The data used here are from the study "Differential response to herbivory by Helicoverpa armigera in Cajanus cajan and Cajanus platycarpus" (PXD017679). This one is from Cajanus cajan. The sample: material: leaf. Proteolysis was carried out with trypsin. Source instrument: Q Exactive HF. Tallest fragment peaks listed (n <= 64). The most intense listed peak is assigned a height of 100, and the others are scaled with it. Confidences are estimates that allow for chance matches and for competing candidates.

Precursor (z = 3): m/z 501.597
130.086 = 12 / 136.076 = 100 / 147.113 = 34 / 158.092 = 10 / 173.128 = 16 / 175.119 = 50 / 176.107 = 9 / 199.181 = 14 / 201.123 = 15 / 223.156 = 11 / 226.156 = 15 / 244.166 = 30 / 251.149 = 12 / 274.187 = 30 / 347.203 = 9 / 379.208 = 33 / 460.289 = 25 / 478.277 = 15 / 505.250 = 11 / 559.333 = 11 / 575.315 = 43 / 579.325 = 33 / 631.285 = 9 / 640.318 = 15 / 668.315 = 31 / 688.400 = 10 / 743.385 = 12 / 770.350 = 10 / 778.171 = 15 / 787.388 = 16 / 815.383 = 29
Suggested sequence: RQGYYFLDLTAR
Probability correct: 99%
PTMs: none | Intensity explained: 51% | Order not fixed by the main ion series: R1-Y4, T10-A11
Fragment matches: Y immonium (136.076); y1-NH3 (158.092); y1 (175.119); y3 (347.203); y4 (460.289); b4 (505.250); y5 (575.315); a5 (640.318); b5 (668.315); y6 (688.400); a6 (787.388); b6 (815.383)